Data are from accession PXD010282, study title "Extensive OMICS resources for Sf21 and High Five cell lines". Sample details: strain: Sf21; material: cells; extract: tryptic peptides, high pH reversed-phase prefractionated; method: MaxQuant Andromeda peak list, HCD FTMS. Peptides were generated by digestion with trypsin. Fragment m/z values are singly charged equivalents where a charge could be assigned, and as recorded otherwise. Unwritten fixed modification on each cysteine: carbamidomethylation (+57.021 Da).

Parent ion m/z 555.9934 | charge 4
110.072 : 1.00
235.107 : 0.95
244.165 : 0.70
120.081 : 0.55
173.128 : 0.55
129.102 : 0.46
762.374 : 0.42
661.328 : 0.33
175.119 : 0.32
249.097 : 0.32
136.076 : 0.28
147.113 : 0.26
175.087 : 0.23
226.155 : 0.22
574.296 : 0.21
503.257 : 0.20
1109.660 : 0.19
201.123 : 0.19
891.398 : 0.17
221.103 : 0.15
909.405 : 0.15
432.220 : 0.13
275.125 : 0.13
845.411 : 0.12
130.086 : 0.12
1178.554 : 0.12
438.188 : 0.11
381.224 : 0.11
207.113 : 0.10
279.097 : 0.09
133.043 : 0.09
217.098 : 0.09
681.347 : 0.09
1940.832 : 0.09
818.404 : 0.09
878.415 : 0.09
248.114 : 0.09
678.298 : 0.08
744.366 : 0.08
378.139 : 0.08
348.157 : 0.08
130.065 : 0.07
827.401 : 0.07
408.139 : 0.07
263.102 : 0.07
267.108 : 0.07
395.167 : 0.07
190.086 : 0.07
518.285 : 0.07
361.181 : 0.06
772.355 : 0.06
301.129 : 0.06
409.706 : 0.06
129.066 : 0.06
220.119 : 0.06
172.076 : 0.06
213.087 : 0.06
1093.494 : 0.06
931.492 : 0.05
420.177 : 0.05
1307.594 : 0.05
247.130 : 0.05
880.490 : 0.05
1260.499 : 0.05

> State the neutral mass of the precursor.
Take the m/z, subtract 1.00728, multiply what remains by 4, and you get 2219.944 Da.

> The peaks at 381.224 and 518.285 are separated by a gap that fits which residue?
The observed gap, 137.061, agrees with the residue mass of histidine (H), 137.059.

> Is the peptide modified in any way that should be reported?
No, none.

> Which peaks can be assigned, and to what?
y1 (147.113); y2 (244.165); y3 (381.224); y4 (518.285); y5 (681.347); y6 (818.404); y6(2+) (409.706); y7 (931.492); y9 (1178.554); y10 (1307.594); b2 (263.102); y1-H2O (129.102); y1-NH3 (130.086); y2-H2O (226.155); y15-H2O (1940.832); a2 (235.107); int(HH-CO) (247.130); int(HE-H2O) (249.097); int(HE) (267.108); int(HH) (275.125); int(HY) (301.129); int(QHE) (395.167); int(HYH) (438.188); immonium H (110.072); immonium F (120.081); immonium C(cam) (133.043); immonium Y (136.076)

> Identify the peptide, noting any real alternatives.
DFQHEQEESCLHYHHPK
Probability correct: 0.99

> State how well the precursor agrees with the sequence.
The m/z should be 555.9934 in theory, so the error is +0.1 ppm.

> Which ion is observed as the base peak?
The ion immonium H accounts for m/z 110.072: the immonium ion of histidine.